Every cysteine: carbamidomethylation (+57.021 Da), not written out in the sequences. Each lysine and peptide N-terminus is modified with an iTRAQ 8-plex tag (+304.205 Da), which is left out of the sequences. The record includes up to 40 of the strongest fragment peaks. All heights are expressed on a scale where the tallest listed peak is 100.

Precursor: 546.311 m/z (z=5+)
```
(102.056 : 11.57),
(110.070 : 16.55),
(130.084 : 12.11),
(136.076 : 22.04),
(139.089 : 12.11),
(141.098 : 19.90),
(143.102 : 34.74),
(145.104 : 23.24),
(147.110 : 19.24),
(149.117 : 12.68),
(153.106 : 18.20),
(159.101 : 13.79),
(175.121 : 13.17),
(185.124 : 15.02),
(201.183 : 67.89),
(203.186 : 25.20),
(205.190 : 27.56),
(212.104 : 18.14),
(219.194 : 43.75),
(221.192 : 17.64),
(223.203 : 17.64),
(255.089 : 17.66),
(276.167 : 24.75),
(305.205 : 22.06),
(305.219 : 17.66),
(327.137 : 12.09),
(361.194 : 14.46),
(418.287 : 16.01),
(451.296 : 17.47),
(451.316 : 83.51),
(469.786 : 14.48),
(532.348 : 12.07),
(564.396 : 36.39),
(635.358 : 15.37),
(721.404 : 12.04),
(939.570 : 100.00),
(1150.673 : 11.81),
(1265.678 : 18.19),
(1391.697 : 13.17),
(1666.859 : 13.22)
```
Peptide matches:
* SKDPNDGSEQALLAELK - 90%
Modifications: only the fixed ones | Elemental formula: C97[13C]21H199N30[15N]3O39 | Calculated mass: 2726.5219 Da | Share of listed intensity explained: 29% | Bonds covered: 6 of 16 | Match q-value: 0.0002 | Precursor neutral mass: 2726.519 Da | Stretches of unproven order: S1-D3, P4-N5, G7-Q10, A11-E15
Peak identities: 102.056 -> E immonium, 451.316 -> y1, 564.396 -> y2, 939.570 -> b3, 1150.673 -> b5, 1265.678 -> b6, 1666.859 -> b10

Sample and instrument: Species of origin: Arachis hypogaea. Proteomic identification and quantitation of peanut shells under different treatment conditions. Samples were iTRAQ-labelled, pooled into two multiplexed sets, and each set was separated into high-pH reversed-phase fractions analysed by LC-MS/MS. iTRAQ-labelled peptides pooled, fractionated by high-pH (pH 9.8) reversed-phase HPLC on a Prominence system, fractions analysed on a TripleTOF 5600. Sample conditions: run type: fraction series; material: shell; extract: high-pH reversed-phase peptide fraction; itraq channels: mixed treatment conditions. Protease: trypsin. Acquisition was done on TripleTOF 5600.